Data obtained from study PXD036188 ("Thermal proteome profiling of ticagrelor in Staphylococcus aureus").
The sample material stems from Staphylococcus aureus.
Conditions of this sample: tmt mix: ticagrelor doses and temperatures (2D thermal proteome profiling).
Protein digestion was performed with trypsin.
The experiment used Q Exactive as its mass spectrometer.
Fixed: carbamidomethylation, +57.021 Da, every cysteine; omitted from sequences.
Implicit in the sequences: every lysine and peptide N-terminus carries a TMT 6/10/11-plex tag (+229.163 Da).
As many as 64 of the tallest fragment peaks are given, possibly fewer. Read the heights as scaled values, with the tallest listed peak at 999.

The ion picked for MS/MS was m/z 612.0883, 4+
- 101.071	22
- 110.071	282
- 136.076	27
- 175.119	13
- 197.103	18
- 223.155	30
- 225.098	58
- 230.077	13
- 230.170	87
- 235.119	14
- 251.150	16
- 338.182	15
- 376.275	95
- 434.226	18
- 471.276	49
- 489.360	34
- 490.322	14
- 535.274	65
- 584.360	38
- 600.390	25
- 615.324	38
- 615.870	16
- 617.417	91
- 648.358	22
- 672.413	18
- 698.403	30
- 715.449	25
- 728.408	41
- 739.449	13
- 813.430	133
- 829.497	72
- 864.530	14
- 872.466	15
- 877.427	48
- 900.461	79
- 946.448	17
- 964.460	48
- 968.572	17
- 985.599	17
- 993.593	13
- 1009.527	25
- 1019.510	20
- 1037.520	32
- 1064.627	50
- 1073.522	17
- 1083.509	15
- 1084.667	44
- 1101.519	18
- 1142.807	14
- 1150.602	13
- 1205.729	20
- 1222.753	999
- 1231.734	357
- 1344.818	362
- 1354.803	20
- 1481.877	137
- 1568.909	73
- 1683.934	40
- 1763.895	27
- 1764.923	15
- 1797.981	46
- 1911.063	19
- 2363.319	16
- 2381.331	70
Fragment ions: y1 376.275, y2 489.360, y3 617.417, y5 829.497, y6 985.599, y7 1084.667, y8 1231.734, y9 1344.818, y10 1481.877, y11 1568.909, y12 1683.934, y13 1797.981, y14 1911.063, b2 434.226, b3 535.274, b4 648.358, b6 877.427, b7 964.460, b8 1101.519, y3-NH3 600.390, y6-NH3 968.572, b3-CH4SO 471.276, b4-CH4SO 584.360, b5-CH4SO 698.403, b6-CH4SO 813.430, b7-CH4SO 900.461, b7-H2O 946.448, b8-CH4SO 1037.520, b8-H2O 1083.509, b9-CH4SO 1150.602, b14-CH4SO 1764.923, a8 1073.522, internal SH-CO 197.103, internal HI-CO 223.155, internal SH 225.098, internal ND 230.077, internal HI 251.150, internal SHI 338.182, imm. Q 101.071, imm. H 110.071, cleaved tag 230.170
Assignment: GM(ox)TLNDSHIFVRPDQIK
Probability: 0.99
Also possible: n/a
PTMs: oxidation on M2 | Molecular formula: C102[13C]8H179N27[15N]2O31S | Calculated monoisotopic mass: 2444.3252 Da | Mass error: -0.4 ppm | Organism: Staphylococcus aureus | Neutral mass: 2444.324 Da | Order taken from the database: G1-M2, P13-D14